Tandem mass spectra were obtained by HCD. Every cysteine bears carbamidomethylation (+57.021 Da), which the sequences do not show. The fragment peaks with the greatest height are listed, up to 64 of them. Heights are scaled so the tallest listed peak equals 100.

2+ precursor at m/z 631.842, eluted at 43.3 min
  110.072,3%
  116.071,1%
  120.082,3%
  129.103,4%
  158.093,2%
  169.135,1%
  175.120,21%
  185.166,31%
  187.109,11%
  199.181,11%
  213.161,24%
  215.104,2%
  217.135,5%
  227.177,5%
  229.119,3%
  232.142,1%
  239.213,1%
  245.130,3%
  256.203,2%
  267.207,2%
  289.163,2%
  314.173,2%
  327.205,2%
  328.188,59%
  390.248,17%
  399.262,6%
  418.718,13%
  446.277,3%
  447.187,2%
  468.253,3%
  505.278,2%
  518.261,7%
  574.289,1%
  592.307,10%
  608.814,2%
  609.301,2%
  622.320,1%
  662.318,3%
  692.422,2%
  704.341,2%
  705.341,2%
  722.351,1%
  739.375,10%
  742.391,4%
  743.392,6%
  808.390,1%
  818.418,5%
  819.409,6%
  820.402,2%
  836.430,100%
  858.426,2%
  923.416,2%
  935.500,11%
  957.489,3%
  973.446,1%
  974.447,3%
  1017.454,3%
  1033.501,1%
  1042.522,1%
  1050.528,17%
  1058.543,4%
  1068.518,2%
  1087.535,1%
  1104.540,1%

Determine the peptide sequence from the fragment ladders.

Precursor m/z 631.842 at 2+ works out to 1261.669 Da neutral mass.

y ions: C-terminus first, starting mass water plus a proton (19.018):
y1 175.120: +156.102 = R
y3 390.248: +215.128 = a gap consistent with K + S
y4 505.278: +115.030 = D
y5 592.307: +87.029 = S
y6 739.375: +147.068 = F
y7 836.430: +97.055 = P
y8 935.500: +99.070 = V
y9 1050.528: +115.028 = tentatively D
Last y ion to whole peptide (MH+): 212.15 = a gap consistent with L/I + V

b-ion ladder, read starting at the N-terminus, from a single proton (1.007):
b2 213.161: +212.154 = a gap consistent with L/I + V
b3 328.188: +115.027 = tentatively D

The steps fix [212.154][115.027]VPFSD[215.128]R, where a mass stands for residues that they leave open.

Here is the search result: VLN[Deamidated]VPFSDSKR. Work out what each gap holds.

- VL: calculated 212.152, observed 212.154
- N[Deamidated]: calculated 115.027, observed 115.027
- SK: calculated 215.127, observed 215.128
Total: 1261.667 Da calculated, 1261.669 Da from the precursor.

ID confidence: 99%
Fragment annotation: 836.430 [y7], 328.188 [b3], 185.166 [a2], 213.161 [b2], 175.120 [y1], 390.248 [y3], 1050.528 [y9], 418.718 [y7²⁺], 935.500 [y8], 187.109 [internal-N[Deamidated]V-CO], 739.375 [y6], 592.307 [y5], 819.409 [y7-NH3], 818.418 [y7-H2O], 217.135 [internal-PF-CO], 662.318 [internal-PFSDSK], 229.119 [internal-LN[Deamidated]], 468.253 [y8²⁺], 245.130 [internal-PF], 120.082 [F immonium], 158.093 [y1-NH3], 447.187 [internal-PFSD], 505.278 [y4], 215.104 [internal-N[Deamidated]V], 1033.501 [y9-NH3], 722.351 [y6-NH3]